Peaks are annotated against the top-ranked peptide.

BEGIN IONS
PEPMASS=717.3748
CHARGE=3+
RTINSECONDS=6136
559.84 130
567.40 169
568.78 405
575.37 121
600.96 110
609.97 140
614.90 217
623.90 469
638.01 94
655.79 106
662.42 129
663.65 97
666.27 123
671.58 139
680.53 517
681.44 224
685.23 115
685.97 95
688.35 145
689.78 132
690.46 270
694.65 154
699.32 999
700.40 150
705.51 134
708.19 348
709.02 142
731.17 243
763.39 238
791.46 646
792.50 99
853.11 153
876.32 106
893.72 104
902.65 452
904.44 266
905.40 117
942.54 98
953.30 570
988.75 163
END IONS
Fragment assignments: {"575.37": "y5", "662.42": "y6 +S", "763.39": "y7 +T", "876.32": "y8 +I", "559.84": "y10++ +EL", "680.53": "b7", "638.01": "b13++", "694.65": "b14++ +I", "853.11": "b17++ +TSE", "902.65": "b18++ +V", "953.30": "b19++ +T", "988.75": "b20++ +A", "681.44": "b7 13C"}
Likeliest peptide: (+27.99)-ASAHAITGPPTELITSEVTAR
Match confidence: toss-up
Could also be: ASAHAITGPPTELITS(+27.99)EVTAR, long shot; ASAHAITGPPTELIT(+27.99)SEVTAR, long shot
Protein match: Collagen alpha-1(XIV) chain (COL14A1, Q05707)
Residues: 347-367
Taxon: Homo sapiens
Observed mass: 2149.103 Da

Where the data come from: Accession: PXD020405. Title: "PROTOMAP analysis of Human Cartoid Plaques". The sample was obtained from Homo sapiens. Recorded for this sample: material: carotid atherosclerotic plaque tissue; clinical group: carotid atherosclerosis; method: SDS-PAGE in-gel tryptic digest, label-free LC-MS/MS; fraction: gel band 2. The proteins had been digested by trypsin. The technique used to fragment the peptides was CID. Fragments were measured at unit resolution, so match them within 0.5 m/z.